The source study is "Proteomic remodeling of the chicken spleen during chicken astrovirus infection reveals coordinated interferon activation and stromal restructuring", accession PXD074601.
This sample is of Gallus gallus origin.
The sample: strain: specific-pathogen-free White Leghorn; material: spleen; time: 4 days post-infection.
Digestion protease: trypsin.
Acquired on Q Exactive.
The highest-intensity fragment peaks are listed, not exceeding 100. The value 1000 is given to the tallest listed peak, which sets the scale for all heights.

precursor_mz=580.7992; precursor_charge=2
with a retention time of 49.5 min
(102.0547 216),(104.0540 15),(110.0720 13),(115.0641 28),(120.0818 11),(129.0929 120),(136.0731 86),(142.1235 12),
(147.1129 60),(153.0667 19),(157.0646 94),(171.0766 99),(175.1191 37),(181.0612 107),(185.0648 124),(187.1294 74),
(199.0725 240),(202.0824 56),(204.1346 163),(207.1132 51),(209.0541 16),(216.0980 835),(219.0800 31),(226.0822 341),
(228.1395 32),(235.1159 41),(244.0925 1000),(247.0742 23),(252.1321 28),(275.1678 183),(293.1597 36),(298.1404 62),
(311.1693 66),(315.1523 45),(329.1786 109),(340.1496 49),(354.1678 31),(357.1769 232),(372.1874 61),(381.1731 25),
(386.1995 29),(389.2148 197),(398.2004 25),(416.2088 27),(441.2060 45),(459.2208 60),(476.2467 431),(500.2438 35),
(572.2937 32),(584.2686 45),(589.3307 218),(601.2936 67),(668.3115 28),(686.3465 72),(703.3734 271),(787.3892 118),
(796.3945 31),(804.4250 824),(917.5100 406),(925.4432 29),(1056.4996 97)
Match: NEITNLSNAGK, probability 99%
Monoisotopic mass: 1159.5833 Da; Error: +0.5 ppm; Explained intensity: 72%; Backbone bonds with an ion: 8 of 10; Protein match: ATP synthase subunit gamma (ATP5C1, A0A8V0XSQ1); Location: 118-128
Assigned peaks: Imm-E at 102.0547; y1 at 147.1129; internal SN at 202.0824; y2 at 204.1346; a2 at 216.0980; b2-H2O at 226.0822; b2 at 244.0925; a3 at 329.1786; b3-NH3 at 340.1496; b3 at 357.1769; y4-NH3 at 372.1874; y4 at 389.2148; y5-NH3 at 459.2208; y5 at 476.2467; y6 at 589.3307; y7-NH3 at 686.3465; y7 at 703.3734; y8-NH3 at 787.3892; y8 at 804.4250; y9 at 917.5100